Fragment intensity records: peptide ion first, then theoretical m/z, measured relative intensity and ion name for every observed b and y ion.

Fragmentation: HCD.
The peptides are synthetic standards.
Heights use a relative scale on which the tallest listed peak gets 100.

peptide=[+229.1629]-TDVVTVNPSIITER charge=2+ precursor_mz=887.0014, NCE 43
175.119  40 [y1], 304.162  4 [y2], 331.218  17 [b1], 405.209  5 [y3], 446.245  100 [b2], 518.293  6 [y4], 545.313  32 [b3], 631.377  3 [y5],
644.382  27 [b4], 718.409  3 [y6], 745.429  26 [b5], 815.462  17 [y7], 844.498  15 [b6], 929.505  7 [y8], 958.541  16 [b7], 1028.573  4 [y9],
1129.621  10 [y10], 1228.690  10 [y11], 1327.758  11 [y12], 1442.785  4 [y13]

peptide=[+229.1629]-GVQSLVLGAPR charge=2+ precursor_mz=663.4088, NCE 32
175.119  28 [y1], 272.172  35 [y2], 287.192  36 [b1], 343.209  8 [y3], 386.260  48 [b2], 400.230  25 [y4], 406.753  1 [y8 2+], 513.314  27 [y5],
514.319  37 [b3], 601.351  31 [b4], 612.383  21 [y6], 714.435  72 [b5], 725.467  16 [y7], 812.499  44 [y8], 813.503  100 [b6], 926.587  45 [b7],
940.557  56 [y9], 983.609  57 [b8], 1039.626  23 [y10], 1054.646  79 [b9]

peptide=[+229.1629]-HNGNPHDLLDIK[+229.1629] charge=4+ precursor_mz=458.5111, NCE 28
184.118  1 [b1 2+], 241.140  3 [b2 2+], 245.184  4 [y2 2+], 269.650  3 [b3 2+], 296.154  2 [b6 3+], 326.672  6 [b4 2+], 334.497  21 [b7 3+], 367.229  5 [b1],
372.191  10 [b8 3+], 375.198  1 [b5 2+], 376.276  100 [y1], 409.886  1 [b9 3+], 443.728  4 [b6 2+], 448.228  6 [b10 3+], 481.272  1 [b2], 489.360  27 [y2],
501.241  49 [b7 2+], 557.783  22 [b8 2+], 604.387  28 [y3], 614.325  3 [b9 2+], 652.336  13 [b4], 671.839  21 [b10 2+], 717.471  5 [y4]